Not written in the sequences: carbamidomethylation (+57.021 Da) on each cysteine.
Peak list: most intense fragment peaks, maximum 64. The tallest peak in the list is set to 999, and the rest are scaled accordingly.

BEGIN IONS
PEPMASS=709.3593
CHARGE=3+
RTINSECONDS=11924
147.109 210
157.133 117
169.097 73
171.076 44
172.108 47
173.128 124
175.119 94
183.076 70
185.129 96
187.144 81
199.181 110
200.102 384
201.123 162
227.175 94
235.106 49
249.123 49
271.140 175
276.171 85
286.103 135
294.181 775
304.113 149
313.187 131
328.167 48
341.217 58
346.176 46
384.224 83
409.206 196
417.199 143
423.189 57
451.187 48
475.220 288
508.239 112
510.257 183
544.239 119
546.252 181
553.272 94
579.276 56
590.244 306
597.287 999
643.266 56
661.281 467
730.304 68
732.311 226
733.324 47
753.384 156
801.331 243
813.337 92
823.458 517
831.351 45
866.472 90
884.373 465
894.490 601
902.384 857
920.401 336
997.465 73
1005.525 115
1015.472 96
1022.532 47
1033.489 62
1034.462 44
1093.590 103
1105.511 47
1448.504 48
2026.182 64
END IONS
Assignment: APTFEDASTIAQAIISTDFK
Probability: 0.99
Mods: none
Intensity explained: 80%
Bond coverage: 13 of 19
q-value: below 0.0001
Organism: Schistosoma mansoni
Neutral mass: 2125.056 Da
Fragment matches: internal IA-CO 157.133 | b2 169.097 | internal AQ-CO 172.108 | internal IS-CO 173.128 | internal IA 185.129 | internal II-CO 199.181 | internal AQ 200.102 | internal IS 201.123 | internal II 227.175 | internal TF 249.123 | internal AQA 271.140 | y2-H2O 276.171 | internal STD-H2O 286.103 | y2 294.181 | internal STD 304.113 | internal IAQ 313.187 | internal PTF-H2O 328.167 | internal PTF 346.176 | internal IAQA 384.224 | y3 409.206 | internal ISTD 417.199 | internal PTFE 475.220 | y4 510.257 | b5 546.252 | y5-H2O 579.276 | internal PTFED 590.244 | y5 597.287 | b6-H2O 643.266 | b6 661.281 | b7 732.311 | b8-H2O 801.331 | y7 823.458 | y8 894.490 | b9-H2O 902.384 | b9 920.401 | y9-NH3 1005.525 | b10-H2O 1015.472 | y9 1022.532 | b10 1033.489 | y10 1093.590

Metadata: The sample is from Schistosoma mansoni. The sample: material: male posterior third (back end); time: adult, 45 days after mouse infection; sex: male. The protease used was trypsin.